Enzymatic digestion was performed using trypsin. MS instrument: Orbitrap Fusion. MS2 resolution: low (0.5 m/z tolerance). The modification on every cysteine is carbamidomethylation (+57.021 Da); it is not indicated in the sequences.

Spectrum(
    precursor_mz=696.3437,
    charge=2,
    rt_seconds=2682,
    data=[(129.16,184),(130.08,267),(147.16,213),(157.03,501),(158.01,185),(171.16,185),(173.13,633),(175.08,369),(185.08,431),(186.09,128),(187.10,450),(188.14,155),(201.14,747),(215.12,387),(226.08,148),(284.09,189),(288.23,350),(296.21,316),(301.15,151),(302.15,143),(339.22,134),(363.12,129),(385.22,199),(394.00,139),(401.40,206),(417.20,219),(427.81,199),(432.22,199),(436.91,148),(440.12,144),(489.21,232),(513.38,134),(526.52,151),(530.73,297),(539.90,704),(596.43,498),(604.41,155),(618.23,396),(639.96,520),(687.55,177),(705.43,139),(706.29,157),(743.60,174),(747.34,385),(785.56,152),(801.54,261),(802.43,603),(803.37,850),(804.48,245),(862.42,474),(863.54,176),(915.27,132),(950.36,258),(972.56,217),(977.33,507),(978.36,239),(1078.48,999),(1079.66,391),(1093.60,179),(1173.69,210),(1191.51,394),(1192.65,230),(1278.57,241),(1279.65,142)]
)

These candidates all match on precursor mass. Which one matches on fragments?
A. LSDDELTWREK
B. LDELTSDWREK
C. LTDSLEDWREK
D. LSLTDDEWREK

Chosen: D (LSLTDDEWREK). Matching the b and y ions to the spectrum gives 9 for A, 5 for B, 9 for C and 15 for D.

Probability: 99%
Assigned peaks: y(1)-H2O 129.16; y(1)-NH3 130.08; y(1) 147.16; a(2) 173.13; b(2) 201.14; b(3)-H2O 296.21; y(3) 432.22; y(7)^2 489.21; y(8)^2 539.90; y(9)^2 596.43; y(4) 618.23; y(10)^2 639.96; precursor-H2O^2 687.55; y(5) 747.34; y(6) 862.42; y(6) 13C 863.54; y(7) 977.33; y(7) 13C 978.36; y(8) 1078.48; y(8) 13C 1079.66; y(9) 1191.51; y(9) 13C 1192.65; y(10) 1278.57; y(10) 13C 1279.65